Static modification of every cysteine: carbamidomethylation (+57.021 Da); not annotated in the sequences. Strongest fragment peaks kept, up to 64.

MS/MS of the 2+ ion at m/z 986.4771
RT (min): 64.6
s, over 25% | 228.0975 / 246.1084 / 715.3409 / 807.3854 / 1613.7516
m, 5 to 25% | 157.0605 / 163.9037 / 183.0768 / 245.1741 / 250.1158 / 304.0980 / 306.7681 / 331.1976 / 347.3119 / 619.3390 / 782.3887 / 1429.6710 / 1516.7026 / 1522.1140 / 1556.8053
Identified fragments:
228.0975,b3-H2O+
715.3409,y12++
246.1084,b3+
1613.7516,y14+
807.3854,y14++
1429.6710,y12+
157.0605,b2-H2O+
619.3390,y6+
1516.7026,y13+
Putative peptide: SSAIPSPCGK(ac)YYTLNGSK
Est. probability: 0.90
Matched intensity: 70%; Cleavages seen: 5 of 17; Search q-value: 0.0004; Source protein: Very long-chain specific acyl-CoA dehydrogenase, mitochondrial (Acadvl, P50544); Species: Mus musculus; Measured neutral mass: 1970.940 Da; Order not shown by the fragments: S1-A3, P7-Y12, T13-K18

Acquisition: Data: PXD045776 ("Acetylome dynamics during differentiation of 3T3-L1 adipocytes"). organism=Mus musculus. Conditions of this sample: strain: 3T3-L1; material: differentiating adipocyte cells; extract: acetyl-lysine peptide immunoaffinity enrichment. Digest: trypsin. Instrument for these spectra: Q Exactive HF.